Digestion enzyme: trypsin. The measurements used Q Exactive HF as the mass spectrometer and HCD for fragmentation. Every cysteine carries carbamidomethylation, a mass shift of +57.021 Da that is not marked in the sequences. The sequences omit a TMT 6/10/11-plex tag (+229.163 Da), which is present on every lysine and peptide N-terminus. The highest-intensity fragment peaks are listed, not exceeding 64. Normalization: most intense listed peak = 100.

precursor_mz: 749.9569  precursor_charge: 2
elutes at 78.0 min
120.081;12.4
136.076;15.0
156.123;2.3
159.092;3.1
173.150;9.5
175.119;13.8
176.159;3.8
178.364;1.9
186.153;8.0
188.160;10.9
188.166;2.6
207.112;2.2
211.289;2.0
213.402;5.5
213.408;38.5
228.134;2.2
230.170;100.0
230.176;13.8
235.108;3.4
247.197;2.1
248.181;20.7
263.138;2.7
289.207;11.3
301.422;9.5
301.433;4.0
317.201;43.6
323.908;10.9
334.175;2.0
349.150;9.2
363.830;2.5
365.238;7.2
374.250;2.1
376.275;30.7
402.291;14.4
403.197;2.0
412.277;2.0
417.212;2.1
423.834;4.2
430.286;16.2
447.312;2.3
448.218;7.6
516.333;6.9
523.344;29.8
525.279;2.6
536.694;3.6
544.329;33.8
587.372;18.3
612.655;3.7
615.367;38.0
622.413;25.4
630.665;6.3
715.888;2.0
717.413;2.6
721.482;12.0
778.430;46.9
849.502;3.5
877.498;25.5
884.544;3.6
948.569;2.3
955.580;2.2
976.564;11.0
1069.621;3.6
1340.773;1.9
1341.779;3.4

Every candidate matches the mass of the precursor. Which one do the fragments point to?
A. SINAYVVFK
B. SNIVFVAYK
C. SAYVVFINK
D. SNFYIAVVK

Select A (SINAYVVFK).

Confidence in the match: high
Peak labels: F immonium 120.081 | Y immonium 136.076 | internal-AY-CO 207.112 | internal-IN 228.134 | cleaved tag 230.170 | internal-AY 235.108 | internal-YV 263.138 | a1 289.207 | b1 317.201 | internal-AYV 334.175 | internal-NAY 349.150 | y1 376.275 | a2 402.291 | b2-H2O 412.277 | b2 430.286 | internal-NAYV 448.218 | a3 516.333 | y2 523.344 | b3 544.329 | a4 587.372 | b4 615.367 | y3 622.413 | y4 721.482 | b5 778.430 | a6 849.502 | b6 877.498 | y5 884.544 | a7 948.569 | y6 955.580 | b7 976.564 | y7 1069.621